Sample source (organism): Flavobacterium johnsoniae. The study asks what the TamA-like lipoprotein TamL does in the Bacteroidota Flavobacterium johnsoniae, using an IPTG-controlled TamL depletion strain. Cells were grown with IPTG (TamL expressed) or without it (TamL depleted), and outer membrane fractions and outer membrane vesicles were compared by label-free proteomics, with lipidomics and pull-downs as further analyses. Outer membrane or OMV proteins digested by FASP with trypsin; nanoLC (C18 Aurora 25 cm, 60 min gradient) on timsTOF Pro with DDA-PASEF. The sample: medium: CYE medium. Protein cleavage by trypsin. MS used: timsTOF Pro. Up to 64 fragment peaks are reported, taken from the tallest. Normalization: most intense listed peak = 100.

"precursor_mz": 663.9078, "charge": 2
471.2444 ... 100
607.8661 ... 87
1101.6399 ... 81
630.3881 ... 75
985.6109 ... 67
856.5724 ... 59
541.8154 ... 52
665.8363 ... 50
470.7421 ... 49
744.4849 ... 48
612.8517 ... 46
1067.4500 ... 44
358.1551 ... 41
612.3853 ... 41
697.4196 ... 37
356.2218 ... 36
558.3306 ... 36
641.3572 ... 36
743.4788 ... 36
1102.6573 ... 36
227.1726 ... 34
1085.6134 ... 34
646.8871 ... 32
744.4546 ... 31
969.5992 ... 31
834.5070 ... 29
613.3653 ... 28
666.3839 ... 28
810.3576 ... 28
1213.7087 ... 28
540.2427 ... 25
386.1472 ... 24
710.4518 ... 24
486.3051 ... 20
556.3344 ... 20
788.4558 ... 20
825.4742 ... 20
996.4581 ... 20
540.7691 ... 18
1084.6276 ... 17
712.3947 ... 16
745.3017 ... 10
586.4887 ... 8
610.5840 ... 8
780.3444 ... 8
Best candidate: ILDEIIQINKK, probability 99%
Modifications: none | Theoretical neutral mass: 1325.7919 Da | Error: +6.9 ppm | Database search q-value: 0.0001 | Source protein: Alpha-2-macroglobulin family protein (SAMN05444388_103406, A0A1M5LCA2) | Location: 340-350 | Species: Flavobacterium johnsoniae | Precursor neutral mass: 1325.801 Da
What each peak is: 227.17 b2; 471.24 b4; 541.82 y9-H2O 2+; 613.37 y5-NH3; 630.39 y5; 697.42 b6; 743.48 y6; 825.47 b7; 856.57 y7; 985.61 y8; 1213.71 y10